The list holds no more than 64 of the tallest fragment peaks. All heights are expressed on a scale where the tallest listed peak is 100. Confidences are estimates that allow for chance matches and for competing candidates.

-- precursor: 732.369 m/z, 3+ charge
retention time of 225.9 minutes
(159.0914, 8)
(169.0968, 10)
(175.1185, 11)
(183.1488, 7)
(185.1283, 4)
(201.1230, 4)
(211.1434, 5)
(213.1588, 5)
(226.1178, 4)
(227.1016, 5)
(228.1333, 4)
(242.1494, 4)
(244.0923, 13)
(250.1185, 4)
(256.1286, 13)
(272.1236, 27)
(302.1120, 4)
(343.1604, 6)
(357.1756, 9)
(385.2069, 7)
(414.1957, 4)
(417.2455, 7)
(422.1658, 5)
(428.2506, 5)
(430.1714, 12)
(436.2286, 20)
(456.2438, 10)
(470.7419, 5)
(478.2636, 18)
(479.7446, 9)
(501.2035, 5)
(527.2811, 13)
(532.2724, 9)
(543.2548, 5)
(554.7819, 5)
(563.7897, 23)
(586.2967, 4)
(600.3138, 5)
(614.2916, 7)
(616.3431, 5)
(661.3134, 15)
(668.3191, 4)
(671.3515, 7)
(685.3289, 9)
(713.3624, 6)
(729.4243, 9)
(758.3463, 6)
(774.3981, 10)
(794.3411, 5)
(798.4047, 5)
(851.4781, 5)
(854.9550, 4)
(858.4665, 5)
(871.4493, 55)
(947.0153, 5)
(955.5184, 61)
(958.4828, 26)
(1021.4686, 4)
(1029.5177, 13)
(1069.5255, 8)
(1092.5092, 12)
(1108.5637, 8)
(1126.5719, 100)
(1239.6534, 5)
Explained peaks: 1126.5719 -> y10+, 871.4493 -> y7+, 272.1236 -> b3+, 958.4828 -> y8+, 563.7897 -> y10++, 436.2286 -> y7++, 661.3134 -> y5+, 1029.5177 -> y9+, 244.0923 -> int DQ, 256.1286 -> int PAS, 527.2811 -> b6+, 430.1714 -> int WDQ, 175.1185 -> y1+, 774.3981 -> y6+, 169.0968 -> int PA, 456.2438 -> b5+, 479.7446 -> y8++, 532.2724 -> y4+, 357.1756 -> int DQL, 159.0914 -> immonium W, 1108.5637 -> y10-H2O+, 1069.5255 -> b10+, 417.2455 -> y3+, 385.2069 -> b4+, 183.1488 -> int LP-CO, 713.3624 -> b7+, 1239.6534 -> y11+, 554.7819 -> y10-H2O++, 213.1588 -> int VL, 543.2548 -> int WDQL, 470.7419 -> y8-H2O++, 211.1434 -> int LP, 428.2506 -> a5+, 242.1494 -> int QL, 302.1120 -> int WD, 185.1283 -> int LA
Candidates, best first:
* GDVLAAWDQLPASPLEDLER [99%]
Mods: none
Theoretical neutral mass: 2194.0906 Da
Explained intensity: 69%
Cleavages seen: 15 of 19
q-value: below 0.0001

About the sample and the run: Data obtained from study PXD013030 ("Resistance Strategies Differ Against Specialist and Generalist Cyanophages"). Conditions of this sample: organism: Synechococcus; treatment: uninfected. Digestion: trypsin. Measured on Q Exactive (HCD).